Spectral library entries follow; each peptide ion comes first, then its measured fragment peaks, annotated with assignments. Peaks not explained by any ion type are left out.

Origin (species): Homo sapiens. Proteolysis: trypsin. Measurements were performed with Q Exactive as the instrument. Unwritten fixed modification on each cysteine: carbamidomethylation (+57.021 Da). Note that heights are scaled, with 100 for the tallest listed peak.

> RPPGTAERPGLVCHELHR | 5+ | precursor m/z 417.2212
157.109	12	y1-H2O
175.119	76	y1
195.112	27	internal PP
254.161	100	b2
312.178	32	y2
346.187	22	y5 2+
408.238	42	b4
413.620	27	p-H2O 5+
413.819	28	p-NH3 5+
414.022	8	p-NH3 5+ isotope
425.262	66	y3
426.202	22	y6 2+
475.735	13	y7 2+
501.269	22	b10-H2O 2+
501.595	18	y12 3+
525.271	27	y13 3+
554.304	62	y4
557.807	25	b11-H2O 2+
558.957	20	y14 3+
577.966	13	y15 3+
607.344	16	b12-H2O 2+
609.318	16	y10 2+
687.360	19	y11 2+
691.365	48	y5
787.404	12	y13 2+
851.393	30	y6
857.430	7	y15-H2O 2+
Est. probability: 0.99